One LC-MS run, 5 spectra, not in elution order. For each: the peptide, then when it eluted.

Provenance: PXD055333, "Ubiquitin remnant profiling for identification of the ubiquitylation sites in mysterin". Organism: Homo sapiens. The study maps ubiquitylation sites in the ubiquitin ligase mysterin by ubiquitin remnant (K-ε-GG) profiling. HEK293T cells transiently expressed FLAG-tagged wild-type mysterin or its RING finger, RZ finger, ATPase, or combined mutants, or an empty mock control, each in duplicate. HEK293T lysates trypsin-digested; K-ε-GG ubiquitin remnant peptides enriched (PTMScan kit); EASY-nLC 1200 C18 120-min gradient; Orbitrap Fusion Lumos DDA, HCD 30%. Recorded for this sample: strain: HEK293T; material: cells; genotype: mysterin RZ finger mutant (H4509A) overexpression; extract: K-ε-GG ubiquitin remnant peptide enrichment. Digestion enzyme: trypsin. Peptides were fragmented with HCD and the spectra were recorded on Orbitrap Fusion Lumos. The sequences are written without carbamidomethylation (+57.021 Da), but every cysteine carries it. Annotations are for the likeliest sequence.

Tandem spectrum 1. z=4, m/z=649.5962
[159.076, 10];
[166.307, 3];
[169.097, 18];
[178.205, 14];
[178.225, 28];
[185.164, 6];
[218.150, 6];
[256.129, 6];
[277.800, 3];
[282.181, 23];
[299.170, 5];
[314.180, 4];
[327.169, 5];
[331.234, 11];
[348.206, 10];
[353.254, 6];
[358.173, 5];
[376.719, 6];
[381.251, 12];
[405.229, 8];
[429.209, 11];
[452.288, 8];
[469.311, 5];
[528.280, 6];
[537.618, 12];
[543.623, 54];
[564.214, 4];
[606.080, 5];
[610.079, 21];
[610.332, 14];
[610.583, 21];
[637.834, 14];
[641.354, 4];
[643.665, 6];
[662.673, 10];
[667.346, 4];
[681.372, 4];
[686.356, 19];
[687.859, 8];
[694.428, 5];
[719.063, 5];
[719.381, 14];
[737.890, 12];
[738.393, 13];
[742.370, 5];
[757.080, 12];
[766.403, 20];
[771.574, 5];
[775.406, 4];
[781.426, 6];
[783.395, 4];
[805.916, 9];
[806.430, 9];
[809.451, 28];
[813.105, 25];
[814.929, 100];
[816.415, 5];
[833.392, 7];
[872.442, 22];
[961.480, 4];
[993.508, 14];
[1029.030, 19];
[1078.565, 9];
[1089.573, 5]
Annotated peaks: 218.150 -> y2, 331.234 -> y3, 833.392 -> y7, 961.480 -> y8, 1089.573 -> y9, 637.834 -> y11^2+, 737.890 -> y13^2+, 766.403 -> y14^2+, 814.929 -> y15^2+, 543.623 -> y15^3+, 872.442 -> y16^2+, 993.508 -> y17^2+, 662.673 -> y17^3+, 1029.030 -> y18^2+, 686.356 -> y18^3+, 1078.565 -> y19^2+, 719.381 -> y19^3+, 757.080 -> y20^3+, 813.105 -> y22^3+, 610.079 -> y22^4+, 159.076 -> b2, 256.129 -> b3, 327.169 -> b4, 805.916 -> y15-H2O^2+, 299.170 -> a4, 169.097 -> int(PA), 282.181 -> int(PAL), 314.180 -> int(AK[+114.0429]), 358.173 -> int(K[+114.0429]D), 381.251 -> int(PALV), 429.209 -> int(AK[+114.0429]D), 452.288 -> int(PALVA), 528.280 -> int(VAK[+114.0429]D), 694.428 -> int(PALVAK[+114.0429]), 610.332 -> y22^4+ isotope, 610.583 -> y22^4+ 2nd isotope, 738.393 -> y13^2+ isotope
Leading candidate: ASPALVAK[+114.0429]DPGTVANKKEEEDLAK, almost certain, 99%
Retention time: 51.1 min

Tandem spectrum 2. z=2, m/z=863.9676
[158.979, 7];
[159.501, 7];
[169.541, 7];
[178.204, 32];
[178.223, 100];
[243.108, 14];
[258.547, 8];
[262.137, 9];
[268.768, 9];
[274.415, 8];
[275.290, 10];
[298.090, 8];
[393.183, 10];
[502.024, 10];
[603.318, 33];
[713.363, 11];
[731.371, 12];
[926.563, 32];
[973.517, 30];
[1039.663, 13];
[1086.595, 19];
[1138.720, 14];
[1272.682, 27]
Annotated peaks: 262.137 -> y2, 393.183 -> y3, 603.318 -> y5, 731.371 -> y6, 973.517 -> y7, 1086.595 -> y8, 1272.682 -> y9, 713.363 -> y6-H2O
Leading candidate: LVNQWIK[+114.0429]QPLMDK, almost certain, 99%
Retention time: 66.7 min

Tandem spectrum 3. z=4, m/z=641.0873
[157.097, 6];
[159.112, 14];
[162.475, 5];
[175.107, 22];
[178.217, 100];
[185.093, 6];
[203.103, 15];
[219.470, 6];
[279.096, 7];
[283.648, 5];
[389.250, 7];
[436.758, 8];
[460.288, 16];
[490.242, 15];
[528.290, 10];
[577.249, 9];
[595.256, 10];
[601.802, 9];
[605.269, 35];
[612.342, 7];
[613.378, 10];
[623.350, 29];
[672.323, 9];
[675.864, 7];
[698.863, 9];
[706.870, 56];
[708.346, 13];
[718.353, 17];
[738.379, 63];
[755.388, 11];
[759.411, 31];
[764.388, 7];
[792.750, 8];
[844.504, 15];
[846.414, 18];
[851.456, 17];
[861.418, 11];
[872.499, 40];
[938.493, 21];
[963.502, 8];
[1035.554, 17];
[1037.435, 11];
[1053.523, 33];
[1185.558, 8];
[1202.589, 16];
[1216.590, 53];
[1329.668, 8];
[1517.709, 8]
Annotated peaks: 490.242 -> y3, 605.269 -> y4, 718.353 -> y5, 846.414 -> y6, 1202.589 -> y8, 601.802 -> y8^2+, 706.870 -> y10^2+, 612.342 -> b6, 759.411 -> b7, 872.499 -> b8, 436.758 -> b8^2+, 1035.554 -> b9, 1185.558 -> y8-NH3, 755.388 -> y11-NH3^2+, 159.112 -> a2, 844.504 -> a8
Leading candidate: SVTRPAFLYNPLNK[+114.0429]QIDWER, almost certain, 99%
Retention time: 77.0 min

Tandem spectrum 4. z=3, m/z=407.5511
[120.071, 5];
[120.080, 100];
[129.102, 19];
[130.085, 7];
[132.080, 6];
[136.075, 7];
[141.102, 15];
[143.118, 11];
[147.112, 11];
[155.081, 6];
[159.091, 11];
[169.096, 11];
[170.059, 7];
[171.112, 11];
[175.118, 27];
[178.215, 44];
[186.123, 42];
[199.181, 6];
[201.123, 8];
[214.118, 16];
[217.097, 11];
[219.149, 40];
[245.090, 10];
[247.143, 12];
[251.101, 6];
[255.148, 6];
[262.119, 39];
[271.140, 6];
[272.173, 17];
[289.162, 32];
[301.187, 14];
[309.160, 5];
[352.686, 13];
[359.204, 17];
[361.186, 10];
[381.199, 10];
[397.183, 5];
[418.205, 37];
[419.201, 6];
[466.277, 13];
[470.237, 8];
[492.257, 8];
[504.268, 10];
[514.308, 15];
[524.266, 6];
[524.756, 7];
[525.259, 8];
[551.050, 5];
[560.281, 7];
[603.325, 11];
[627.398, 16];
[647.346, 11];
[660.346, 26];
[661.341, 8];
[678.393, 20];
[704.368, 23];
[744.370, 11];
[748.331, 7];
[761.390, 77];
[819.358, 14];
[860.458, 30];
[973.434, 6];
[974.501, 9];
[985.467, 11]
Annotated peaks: 175.118 -> y1, 289.162 -> y2, 418.205 -> y3, 660.346 -> y4, 761.390 -> y5, 381.199 -> y5^2+, 860.458 -> y6, 974.501 -> y7, 247.143 -> b2, 361.186 -> b3, 744.370 -> y5-NH3, 219.149 -> a2, 186.123 -> int(NV-CO), 201.123 -> int(VT), 214.118 -> int(NV), 262.119 -> int(FN), 120.080 -> imm(F)
Leading candidate: VFNVTK[+114.0429]ENR, almost certain, 99%
Retention time: 39.6 min

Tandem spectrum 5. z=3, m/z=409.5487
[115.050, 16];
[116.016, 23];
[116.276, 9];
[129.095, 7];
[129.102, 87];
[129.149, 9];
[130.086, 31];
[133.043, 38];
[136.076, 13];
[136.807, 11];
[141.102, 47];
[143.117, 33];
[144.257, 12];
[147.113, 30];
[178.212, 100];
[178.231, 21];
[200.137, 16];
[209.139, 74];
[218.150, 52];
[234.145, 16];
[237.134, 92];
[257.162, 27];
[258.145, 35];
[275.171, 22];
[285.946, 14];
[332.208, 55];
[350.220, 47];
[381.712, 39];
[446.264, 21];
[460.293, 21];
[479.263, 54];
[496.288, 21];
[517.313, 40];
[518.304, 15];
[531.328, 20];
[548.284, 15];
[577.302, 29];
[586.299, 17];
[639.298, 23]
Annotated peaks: 147.113 -> y1, 275.171 -> y2, 517.313 -> y3, 237.134 -> b2, 350.220 -> b3, 479.263 -> b4, 639.298 -> b5, 129.102 -> y1-H2O, 130.086 -> y1-NH3, 257.162 -> y2-H2O, 258.145 -> y2-NH3, 332.208 -> b3-H2O, 209.139 -> a2, 133.043 -> imm(C(cam))
Leading candidate: HVIECAK[+114.0429]QK, almost certain, 99%
Retention time: 24.9 min